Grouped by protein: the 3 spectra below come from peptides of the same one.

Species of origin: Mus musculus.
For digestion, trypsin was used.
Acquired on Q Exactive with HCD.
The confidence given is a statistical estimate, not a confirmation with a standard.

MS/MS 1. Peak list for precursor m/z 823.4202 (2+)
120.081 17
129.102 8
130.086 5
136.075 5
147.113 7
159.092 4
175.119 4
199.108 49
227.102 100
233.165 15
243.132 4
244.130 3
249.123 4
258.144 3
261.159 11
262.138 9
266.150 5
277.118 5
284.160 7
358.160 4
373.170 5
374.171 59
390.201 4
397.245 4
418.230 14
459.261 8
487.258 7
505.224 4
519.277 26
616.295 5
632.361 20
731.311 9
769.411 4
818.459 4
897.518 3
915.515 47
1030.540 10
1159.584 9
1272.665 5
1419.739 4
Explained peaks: 120.08 -> immonium F | 129.10 -> y1-H2O+ | 130.09 -> y1-NH3+ | 147.11 -> y1+ | 199.11 -> a2+ | 227.10 -> b2+ | 233.17 -> int(FL-CO) | 243.13 -> int(LE) | 244.13 -> y2-H2O+ | 249.12 -> int(EF-CO) | 258.14 -> int(TK(+27.99)) | 261.16 -> int(FL) | 262.14 -> y2+ | 266.15 -> int(PSV-H2O) | 277.12 -> int(EF) | 284.16 -> int(PSV) | 358.16 -> int(LED) | 373.17 -> int(TK(+27.99)D) | 374.17 -> b3+ | 390.20 -> int(EFL) | 397.25 -> int(PSVL) | 418.23 -> y3+ | 459.26 -> a4+ | 487.26 -> b4+ | 519.28 -> y4+ | 616.30 -> b5+ | 632.36 -> y5+ | 818.46 -> y7+ | 915.52 -> y8+ | 1030.54 -> y9+ | 1159.58 -> y10+ | 1272.67 -> y11+ | 1419.74 -> y12+
ID: PEFLEDPSVLTK(+27.99)DK 0.90

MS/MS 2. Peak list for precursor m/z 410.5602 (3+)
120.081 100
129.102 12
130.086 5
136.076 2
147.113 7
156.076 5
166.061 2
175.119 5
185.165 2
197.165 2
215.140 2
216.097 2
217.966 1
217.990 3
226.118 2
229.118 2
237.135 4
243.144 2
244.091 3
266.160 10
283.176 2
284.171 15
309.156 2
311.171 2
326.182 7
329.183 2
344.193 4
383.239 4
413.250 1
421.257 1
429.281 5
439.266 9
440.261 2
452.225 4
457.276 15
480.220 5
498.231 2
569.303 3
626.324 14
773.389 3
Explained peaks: 120.08 -> immonium F | 129.10 -> y1-H2O+ | 130.09 -> y1-NH3+ | 147.11 -> y1+ | 215.14 -> int(TL) | 216.10 -> int(GGT) | 226.12 -> b3-NH3+ | 229.12 -> int(EV) | 237.14 -> int(VH) | 243.14 -> b3+ | 244.09 -> int(GGE) | 266.16 -> y2-H2O+ | 284.17 -> y2+ | 326.18 -> b4-H2O+ | 329.18 -> int(GGTL) | 344.19 -> b4+ | 383.24 -> y3+ | 429.28 -> a5+ | 439.27 -> b5-H2O+ | 457.28 -> b5+ | 569.30 -> y5+ | 626.32 -> y6+ | 773.39 -> y7+
ID: KGGTLFGGEVHK 0.99

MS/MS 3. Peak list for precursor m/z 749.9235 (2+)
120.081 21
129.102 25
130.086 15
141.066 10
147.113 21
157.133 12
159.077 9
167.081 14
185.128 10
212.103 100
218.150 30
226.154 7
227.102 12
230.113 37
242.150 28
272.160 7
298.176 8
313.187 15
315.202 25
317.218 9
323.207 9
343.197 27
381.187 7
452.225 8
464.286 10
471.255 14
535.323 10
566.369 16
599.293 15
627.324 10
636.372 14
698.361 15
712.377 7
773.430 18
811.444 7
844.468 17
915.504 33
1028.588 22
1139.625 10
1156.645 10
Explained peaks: 120.08 -> immonium F | 129.10 -> y1-H2O+ | 130.09 -> y1-NH3+ | 141.07 -> b2-H2O+ | 147.11 -> y1+ | 157.13 -> int(AL-CO) | 159.08 -> b2+ | 185.13 -> int(AL) | 212.10 -> b3-H2O+ | 218.15 -> y2+ | 230.11 -> b3+ | 242.15 -> int(LQ) | 272.16 -> int(SAL) | 313.19 -> int(ALQ) | 315.20 -> a4+ | 317.22 -> y3+ | 343.20 -> b4+ | 381.19 -> int(AAHT) | 464.29 -> y4+ | 471.26 -> b5+ | 535.32 -> y5+ | 636.37 -> y6+ | 773.43 -> y7+ | 844.47 -> y8+ | 915.50 -> y9+ | 1028.59 -> y10+ | 1139.63 -> y11-NH3+ | 1156.65 -> y11+
ID: ASALQIAAHTAFVAK 0.99

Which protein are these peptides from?
Lamina-associated polypeptide 2, isoforms alpha/zeta (Tmpo, Q61033).

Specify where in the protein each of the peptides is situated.
PEFLEDPSVLTKDK (2-15), ASALQIAAHTAFVAK (576-590), KGGTLFGGEVHK (673-684).

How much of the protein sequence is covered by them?
The peptides include 41 of the 693 residues of the protein (6%).